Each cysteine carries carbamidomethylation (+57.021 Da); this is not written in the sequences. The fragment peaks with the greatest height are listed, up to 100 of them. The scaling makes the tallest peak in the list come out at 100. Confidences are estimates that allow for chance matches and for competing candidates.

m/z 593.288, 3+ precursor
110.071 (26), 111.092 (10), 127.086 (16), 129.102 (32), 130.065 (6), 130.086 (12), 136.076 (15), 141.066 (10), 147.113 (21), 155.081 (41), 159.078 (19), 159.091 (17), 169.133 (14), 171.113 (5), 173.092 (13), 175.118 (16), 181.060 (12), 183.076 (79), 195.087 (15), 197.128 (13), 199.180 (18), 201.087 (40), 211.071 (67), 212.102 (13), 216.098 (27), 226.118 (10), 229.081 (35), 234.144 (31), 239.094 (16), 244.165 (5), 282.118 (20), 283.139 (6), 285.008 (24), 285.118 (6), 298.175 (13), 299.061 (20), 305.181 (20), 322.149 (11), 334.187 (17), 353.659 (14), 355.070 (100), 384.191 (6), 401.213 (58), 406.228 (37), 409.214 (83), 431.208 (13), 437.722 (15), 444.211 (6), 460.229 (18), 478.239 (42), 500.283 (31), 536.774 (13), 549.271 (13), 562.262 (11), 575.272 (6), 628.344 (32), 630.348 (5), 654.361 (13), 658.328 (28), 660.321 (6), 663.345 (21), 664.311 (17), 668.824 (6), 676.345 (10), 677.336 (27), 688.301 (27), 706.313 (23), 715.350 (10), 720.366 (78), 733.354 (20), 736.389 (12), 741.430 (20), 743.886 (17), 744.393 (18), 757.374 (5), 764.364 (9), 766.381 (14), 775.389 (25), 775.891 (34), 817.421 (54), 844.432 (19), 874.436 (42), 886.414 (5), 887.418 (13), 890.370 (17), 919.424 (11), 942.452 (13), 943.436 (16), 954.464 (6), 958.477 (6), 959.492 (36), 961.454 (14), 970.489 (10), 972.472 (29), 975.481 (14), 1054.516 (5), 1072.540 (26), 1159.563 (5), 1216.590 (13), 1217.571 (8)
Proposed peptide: [Acetyl]-DAPVHGSPTGPGAWTASK
Posterior probability: 0.99
Modifications: acetylation on the N-terminus
Share of listed intensity explained: 55%
From protein: Programmed cell death protein 2-like (PDCD2L, Q9BRP1)
Neutral mass: 1776.842 Da
Order taken from the database: D1-A2, P3-V4, A13-W14
Fragment assignments: immonium H (110.07), int. GP-CO (127.09), y1-H2O+ (129.10), y1-NH3+ (130.09), int. TG-H2O (141.07), y1+ (147.11), int. GP (155.08), int. TG (159.08), immonium W (159.09), int. PV-CO (169.13), int. TA (173.09), int. HG (195.09), int. PV (197.13), a2+ (201.09), b2-H2O+ (211.07), int. GPG (212.10), int. PGA (226.12), b2+ (229.08), y2+ (234.14), int. HGS (282.12), int. GPGA (283.14), y3+ (305.18), int. PVH (334.19), b7++ (353.66), y4+ (406.23), y8++ (409.21), y9++ (437.72), int. PVHGS (478.24), y11++ (536.77), b5+ (562.26), y6+ (663.35), y14-NH3++ (668.82), y14++ (677.34), b7-H2O+ (688.30), b7+ (706.31), y7+ (720.37), y16-H2O++ (766.38), y16++ (775.39), y16++ M+1 (775.89), y8+ (817.42), y9+ (874.44), b9-H2O+ (886.41), b10-H2O+ (943.44), y10+ (975.48), y11-H2O+ (1054.52), y11+ (1072.54), y12+ (1159.56), y13+ (1216.59)

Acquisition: Species: Homo sapiens. Enzyme used for proteolysis: trypsin. Fragment ions were generated by HCD.